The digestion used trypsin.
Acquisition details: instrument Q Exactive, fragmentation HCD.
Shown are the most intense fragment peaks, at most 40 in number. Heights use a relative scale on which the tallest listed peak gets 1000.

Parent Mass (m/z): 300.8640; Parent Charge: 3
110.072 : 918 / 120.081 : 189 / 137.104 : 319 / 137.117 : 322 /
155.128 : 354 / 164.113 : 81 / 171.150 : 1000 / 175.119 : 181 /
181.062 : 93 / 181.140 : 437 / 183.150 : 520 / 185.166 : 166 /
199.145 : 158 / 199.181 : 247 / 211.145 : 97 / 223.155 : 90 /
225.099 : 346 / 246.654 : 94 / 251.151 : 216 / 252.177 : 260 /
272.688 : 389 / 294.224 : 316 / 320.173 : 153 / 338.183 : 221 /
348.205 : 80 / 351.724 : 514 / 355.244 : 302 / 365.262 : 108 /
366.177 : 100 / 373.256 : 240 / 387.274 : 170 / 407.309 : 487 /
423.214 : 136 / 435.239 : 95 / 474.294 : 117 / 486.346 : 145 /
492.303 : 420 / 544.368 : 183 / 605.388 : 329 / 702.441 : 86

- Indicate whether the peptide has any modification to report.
  Yes, namely a heavy SILAC label on K8.

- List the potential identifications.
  {"VVPLHSLK(+8.01)": "firm, 99%"}

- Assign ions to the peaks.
  110.07,Imm-H
137.12,y1-H2O
155.13,y1
171.15,a2
183.15,internal PL-CO
199.15,b2
211.15,internal PL
223.16,internal LH-CO
225.10,internal HS
246.65,y4(2+)
251.15,internal LH
320.17,internal LHS-H2O
338.18,internal LHS
348.21,internal PLH
351.72,y6(2+)
355.24,y3
435.24,internal PLHS
474.29,y4-H2O
492.30,y4
605.39,y5
702.44,y6

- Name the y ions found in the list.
  y1, y3, y4, y5 and y6.

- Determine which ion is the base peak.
  m/z 171.150, ion a2, the first 2 residues (VV), charge 1+, minus CO.

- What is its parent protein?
  Prolyl endopeptidase (PREP, P48147), residues 644 to 651.

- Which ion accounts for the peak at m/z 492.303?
  m/z 492.303 is assigned as y4, that is, the last 4 residues (HSLK), charge 1+.